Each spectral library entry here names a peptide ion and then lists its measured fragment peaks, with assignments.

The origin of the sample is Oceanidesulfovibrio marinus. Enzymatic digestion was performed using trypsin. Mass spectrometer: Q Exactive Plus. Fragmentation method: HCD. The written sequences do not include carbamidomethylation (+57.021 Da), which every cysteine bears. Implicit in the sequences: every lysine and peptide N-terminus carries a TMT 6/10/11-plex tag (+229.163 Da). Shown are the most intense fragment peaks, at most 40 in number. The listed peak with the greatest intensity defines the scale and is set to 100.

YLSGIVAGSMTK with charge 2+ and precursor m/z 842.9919
110.072|7
120.081|6
136.075|7 "Y immonium"
210.740|6
230.170|100 "cleaved tag"
248.181|13
279.133|8
301.207|7
365.239|18 "a_1"
376.275|40 "y_1"
393.233|64 "b_1"
477.323|20 "y_2"
506.318|45 "b_2"
593.350|28 "b_3"
608.364|9 "y_3"
650.371|28 "b_4"
695.397|10 "y_4"
716.375|7
729.458|7
733.402|9
735.459|13 "a_5"
752.417|37 "y_5"
763.455|43 "b_5"
779.450|15
810.974|14
816.439|7
823.455|38 "y_6"
833.985|20 "prec-H2O 2+"
862.523|30 "b_6"
922.523|38 "y_7"
933.562|23 "b_7"
990.586|6 "b_8"
1035.611|6 "y_8"
1077.615|6 "b_9"
1092.629|13 "y_9"
1179.661|25 "y_10"
1292.745|18 "y_11"
1455.811|10
1526.847|9
1527.848|27
P(correct): 99%